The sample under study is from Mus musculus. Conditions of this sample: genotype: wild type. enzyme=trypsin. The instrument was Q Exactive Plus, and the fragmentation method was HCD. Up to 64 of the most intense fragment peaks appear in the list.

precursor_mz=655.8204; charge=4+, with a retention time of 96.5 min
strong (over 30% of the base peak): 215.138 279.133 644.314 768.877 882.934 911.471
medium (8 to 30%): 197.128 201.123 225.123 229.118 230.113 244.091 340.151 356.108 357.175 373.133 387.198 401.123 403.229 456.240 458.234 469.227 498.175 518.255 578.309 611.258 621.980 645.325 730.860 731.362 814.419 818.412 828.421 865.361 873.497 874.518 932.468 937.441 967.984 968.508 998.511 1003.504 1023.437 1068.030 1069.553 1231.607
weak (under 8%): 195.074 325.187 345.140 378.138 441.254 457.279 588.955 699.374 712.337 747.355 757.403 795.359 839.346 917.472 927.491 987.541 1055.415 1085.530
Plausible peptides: {"EIDQEAAVEVSQLRDPQH(cam)DLDR": "90%"}
PTMs: carbamidomethylation on H18 | Theoretical neutral mass: 2619.2525 Da | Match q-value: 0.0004 | Protein: Cytochrome b-c1 complex subunit Rieske, mitochondrial (Uqcrfs1, Q9CR68) | Species: Mus musculus | Neutral mass: 2619.252 Da | Residues the ladder does not order: E1-Q4, S11-D15, P16-Q17, L20-R22
Labelled peaks: 403.229 y3 | 518.255 y4 | 712.337 y5 | 937.441 y7 | 469.227 y7++ | 768.877 y12++ | 818.412 y13++ | 882.934 y14++ | 588.955 y14+++ | 932.468 y15++ | 621.980 y15+++ | 967.984 y16++ | 1003.504 y17++ | 1068.030 y18++ | 225.123 b2-H2O | 340.151 b3-H2O | 215.138 a2 | 357.175 internal IDQ | 373.133 internal DQE